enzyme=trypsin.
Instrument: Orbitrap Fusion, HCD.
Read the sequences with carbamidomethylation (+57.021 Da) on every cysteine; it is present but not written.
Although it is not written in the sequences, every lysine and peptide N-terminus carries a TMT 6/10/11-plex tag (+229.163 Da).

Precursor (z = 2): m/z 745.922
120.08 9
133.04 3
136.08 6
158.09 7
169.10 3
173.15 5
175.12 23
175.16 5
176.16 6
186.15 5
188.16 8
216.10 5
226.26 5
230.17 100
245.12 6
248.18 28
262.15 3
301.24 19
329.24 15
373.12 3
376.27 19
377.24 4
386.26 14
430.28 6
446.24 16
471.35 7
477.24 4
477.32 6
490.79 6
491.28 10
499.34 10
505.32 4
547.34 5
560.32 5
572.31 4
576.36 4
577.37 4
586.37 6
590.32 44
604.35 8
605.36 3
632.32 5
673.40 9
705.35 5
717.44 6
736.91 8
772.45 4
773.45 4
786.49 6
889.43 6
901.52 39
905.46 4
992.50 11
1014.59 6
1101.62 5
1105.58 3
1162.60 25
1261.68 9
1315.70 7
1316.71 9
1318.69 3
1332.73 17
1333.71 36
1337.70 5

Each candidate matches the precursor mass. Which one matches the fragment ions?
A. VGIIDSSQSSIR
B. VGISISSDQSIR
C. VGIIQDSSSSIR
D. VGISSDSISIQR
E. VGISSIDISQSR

Answer E: VGISSIDISQSR.

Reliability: 0.99
Matched peaks:
* 158.09 = y1-NH3
* 175.12 = y1
* 216.10 = int SQ
* 230.17 = cleaved tag
* 245.12 = y2-NH3
* 262.15 = y2
* 301.24 = a1
* 329.24 = b1
* 386.26 = b2
* 471.35 = a3
* 477.24 = y4
* 499.34 = b3
* 572.31 = y5-H2O
* 586.37 = b4
* 590.32 = y5
* 673.40 = b5
* 705.35 = y6
* 736.91 = precursor-H2O 2+
* 786.49 = b6
* 901.52 = b7
* 905.46 = y8
* 992.50 = y9
* 1014.59 = b8
* 1101.62 = b9
* 1105.58 = y10
* 1162.60 = y11
* 1316.71 = b11